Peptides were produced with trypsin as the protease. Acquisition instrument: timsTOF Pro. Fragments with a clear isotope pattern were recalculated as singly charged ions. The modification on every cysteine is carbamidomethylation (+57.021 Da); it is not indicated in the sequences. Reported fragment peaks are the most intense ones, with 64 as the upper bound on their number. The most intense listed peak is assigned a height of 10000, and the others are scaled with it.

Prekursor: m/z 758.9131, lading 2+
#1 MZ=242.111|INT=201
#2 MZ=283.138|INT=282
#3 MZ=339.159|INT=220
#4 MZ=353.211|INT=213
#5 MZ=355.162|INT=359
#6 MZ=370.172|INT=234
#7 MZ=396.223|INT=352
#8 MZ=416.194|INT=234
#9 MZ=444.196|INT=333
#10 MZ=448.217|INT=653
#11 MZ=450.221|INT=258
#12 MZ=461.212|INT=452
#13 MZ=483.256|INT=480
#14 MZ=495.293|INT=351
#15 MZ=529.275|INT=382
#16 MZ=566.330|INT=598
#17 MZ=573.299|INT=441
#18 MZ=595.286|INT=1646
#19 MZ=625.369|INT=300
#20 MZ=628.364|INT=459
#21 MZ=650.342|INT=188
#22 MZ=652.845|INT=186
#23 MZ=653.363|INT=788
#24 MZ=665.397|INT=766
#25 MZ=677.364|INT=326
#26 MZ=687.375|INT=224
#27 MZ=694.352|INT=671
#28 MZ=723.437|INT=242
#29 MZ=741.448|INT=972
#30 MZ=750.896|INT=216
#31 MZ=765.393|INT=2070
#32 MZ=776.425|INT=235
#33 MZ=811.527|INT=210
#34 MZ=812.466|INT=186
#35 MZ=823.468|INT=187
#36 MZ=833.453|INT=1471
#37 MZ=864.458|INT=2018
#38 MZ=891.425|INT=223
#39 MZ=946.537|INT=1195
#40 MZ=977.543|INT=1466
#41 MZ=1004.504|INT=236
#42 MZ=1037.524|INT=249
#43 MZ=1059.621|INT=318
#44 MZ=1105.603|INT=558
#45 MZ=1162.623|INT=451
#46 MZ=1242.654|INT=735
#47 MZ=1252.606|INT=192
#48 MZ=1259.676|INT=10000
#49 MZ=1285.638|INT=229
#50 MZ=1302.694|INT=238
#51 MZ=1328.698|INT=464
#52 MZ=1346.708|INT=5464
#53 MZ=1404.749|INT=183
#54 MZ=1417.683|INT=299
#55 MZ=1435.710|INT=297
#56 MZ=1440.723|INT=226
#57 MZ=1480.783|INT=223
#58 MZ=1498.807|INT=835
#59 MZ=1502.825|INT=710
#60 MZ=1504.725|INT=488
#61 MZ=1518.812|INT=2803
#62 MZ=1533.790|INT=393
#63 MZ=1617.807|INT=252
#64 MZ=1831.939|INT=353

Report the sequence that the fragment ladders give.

The precursor sits at m/z 758.9131 with charge 2+, so the neutral mass is 1515.812 Da.

y series, reading in from the C-terminus, initial value water plus a proton (19.018):
y(n) 448.217: +429.199 = an open gap
y(n) 595.286: +147.069 = F
y(n) 694.352: +99.066 = V
y(n) 765.393: +71.041 = A
y(n) 864.458: +99.065 = V
y(n) 977.543: +113.085 = L/I
y(n) 1105.603: +128.060 = Q
y(n) 1162.623: +57.020 = G
y(n) 1259.676: +97.053 = P
y(n) 1346.708: +87.032 = S
From the final y ion to the full peptide (MH+): 170.11 = perhaps A + V, or G + L/I (order unknown)

b series, N-terminal end first, starting from the mass of a proton (1.007):
b(n) 653.363: +652.356 = an open gap
b(n) 823.468: +170.105 = perhaps A + V, or G + L/I (order unknown)

Combined: [gap 170.11]SPGQLVAVF[gap 429.199]. These steps give only the mass of each gap. Leu and Ile weigh the same, so both are written L.

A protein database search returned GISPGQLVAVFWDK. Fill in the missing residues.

The gap of 170.11 is GI, calculated 170.106.
The gap of 429.199 is WDK, calculated 429.201.
Total: 1515.809 Da calculated, 1515.812 Da from the precursor.

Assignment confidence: near certain, 99%
Peak annotations: internal SPG (242.111); internal PGQ (283.138); internal SPGQ (370.172); internal PGQL (396.223); y(3) (448.217); internal PGQLV (495.293); internal PGQLVA (566.330); y(10)-17^2 (573.299); y(4) (595.286); a(7) (625.369); b(7) (653.363); y(5) (694.352); y(6) (765.393); b(9) (823.468); y(7) (864.458); y(8) (977.543); y(9) (1105.603); y(10) (1162.623); y(11)-17 (1242.654); y(11) (1259.676); y(12)-18 (1328.698); y(12) (1346.708)